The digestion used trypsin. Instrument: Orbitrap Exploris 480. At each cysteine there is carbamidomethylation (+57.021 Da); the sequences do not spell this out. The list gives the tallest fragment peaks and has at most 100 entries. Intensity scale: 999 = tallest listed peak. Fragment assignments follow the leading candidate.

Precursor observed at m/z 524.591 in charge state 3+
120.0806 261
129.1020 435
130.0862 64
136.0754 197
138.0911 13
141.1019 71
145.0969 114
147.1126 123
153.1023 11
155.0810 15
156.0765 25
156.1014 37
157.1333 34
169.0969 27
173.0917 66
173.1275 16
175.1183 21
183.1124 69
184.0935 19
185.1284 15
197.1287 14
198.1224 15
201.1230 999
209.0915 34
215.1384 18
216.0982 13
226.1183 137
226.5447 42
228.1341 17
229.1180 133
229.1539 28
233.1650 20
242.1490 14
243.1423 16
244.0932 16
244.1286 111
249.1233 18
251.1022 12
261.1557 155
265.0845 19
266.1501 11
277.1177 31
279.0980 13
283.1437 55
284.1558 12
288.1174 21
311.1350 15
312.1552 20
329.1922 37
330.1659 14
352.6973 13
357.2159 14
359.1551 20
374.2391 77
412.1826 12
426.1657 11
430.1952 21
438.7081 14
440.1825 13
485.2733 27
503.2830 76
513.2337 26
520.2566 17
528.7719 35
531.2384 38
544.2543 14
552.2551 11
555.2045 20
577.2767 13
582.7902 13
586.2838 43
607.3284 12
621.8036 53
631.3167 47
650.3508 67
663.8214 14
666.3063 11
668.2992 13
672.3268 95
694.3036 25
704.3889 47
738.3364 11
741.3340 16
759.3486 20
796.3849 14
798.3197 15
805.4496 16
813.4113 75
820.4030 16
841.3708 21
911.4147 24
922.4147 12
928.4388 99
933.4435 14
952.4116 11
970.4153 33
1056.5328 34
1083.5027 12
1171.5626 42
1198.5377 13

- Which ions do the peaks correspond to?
  201.1230 a2
129.1020 y1-H2O
120.0806 imm(F)
136.0754 imm(Y)
261.1557 y2
229.1180 b2
147.1126 y1
145.0969 int TA-CO
244.1286 y2-NH3
928.4388 y7
672.3268 y11^2
374.2391 y3
503.2830 y4
813.4113 y6
650.3508 y5
173.0917 int TA
130.0862 y1-NH3
621.8036 y10^2
586.2838 y9^2
1171.5626 y9
528.7719 y8^2
1056.5328 y8
277.1177 int FE
485.2733 y4-H2O
911.4147 y7-NH3
288.1174 int TAD
430.1952 int ADKD
555.2045 int DYFE
359.1551 int DKD
312.1552 b3-H2O
759.3486 b7
215.1384 int LT
249.1233 int FE-CO
228.1341 int LN
520.2566 y8-NH3^2
741.3340 b7-H2O
243.1423 y4-H2O^2
155.0810 int TA-H2O
796.3849 y6-NH3
197.1287 int LT-H2O
357.2159 y3-NH3
330.1659 b3
577.2767 y9-H2O^2
279.0980 int DY
440.1825 int YFE
251.1022 int DY-CO
922.4147 b8
426.1657 int DYF

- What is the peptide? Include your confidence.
  DLTADKDYFELNK
Estimated confidence: 0.99
Alternative assignments: none

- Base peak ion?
  m/z 201.1230 represents a2, namely the first 2 residues (DL), charge 1+, minus CO.

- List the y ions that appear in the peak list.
  y1, y2, y3, y4, y5, y6, y7, y8, y9, y10 and y11.

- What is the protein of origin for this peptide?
  Carbohydrate ABC transporter substrate-binding protein, CUT1 family (Ferpe_0504, H9UAU9), residues 101 to 113.